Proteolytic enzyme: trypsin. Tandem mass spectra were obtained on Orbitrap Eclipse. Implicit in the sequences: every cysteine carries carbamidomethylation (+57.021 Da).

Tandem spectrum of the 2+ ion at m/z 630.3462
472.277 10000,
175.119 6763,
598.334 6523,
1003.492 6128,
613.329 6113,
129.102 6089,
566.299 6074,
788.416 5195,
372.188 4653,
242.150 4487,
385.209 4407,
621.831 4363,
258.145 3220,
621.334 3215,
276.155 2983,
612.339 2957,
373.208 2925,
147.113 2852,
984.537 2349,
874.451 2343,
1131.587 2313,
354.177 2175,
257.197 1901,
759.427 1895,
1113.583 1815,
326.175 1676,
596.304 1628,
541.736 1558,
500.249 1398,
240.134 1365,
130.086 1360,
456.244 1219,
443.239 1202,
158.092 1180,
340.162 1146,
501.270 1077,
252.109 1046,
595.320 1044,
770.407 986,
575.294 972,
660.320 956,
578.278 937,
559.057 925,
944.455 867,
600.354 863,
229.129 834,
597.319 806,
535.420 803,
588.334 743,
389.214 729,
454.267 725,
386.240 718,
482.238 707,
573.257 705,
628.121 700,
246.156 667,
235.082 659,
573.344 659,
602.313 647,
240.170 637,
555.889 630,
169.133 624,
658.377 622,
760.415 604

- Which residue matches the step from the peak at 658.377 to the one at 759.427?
  The spacing comes out at 101.050. That corresponds to threonine (T), residue mass 101.048.

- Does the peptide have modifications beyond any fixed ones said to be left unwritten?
  Nope.

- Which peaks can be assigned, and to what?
  129.102,y1-H2O
130.086,y1-NH3
147.113,y1
240.170,b2-NH3
257.197,b2
258.145,y2-H2O
276.155,y2
385.209,internal TSVP
386.240,b3
443.239,b8²⁺
454.267,y4-H2O
472.277,y4
501.270,b4
566.299,y10²⁺
602.313,b5
621.831,p-NH3²⁺
658.377,y6
759.427,y7
760.415,a7
770.407,b7-H2O
788.416,b7
874.451,y8
984.537,b9
1003.492,y9
1113.583,b10
1131.587,y10

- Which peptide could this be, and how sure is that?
  KKEDTSVPVEK [99%]

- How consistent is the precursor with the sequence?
  Calculation gives m/z 630.3457, hence an error of +0.8 ppm.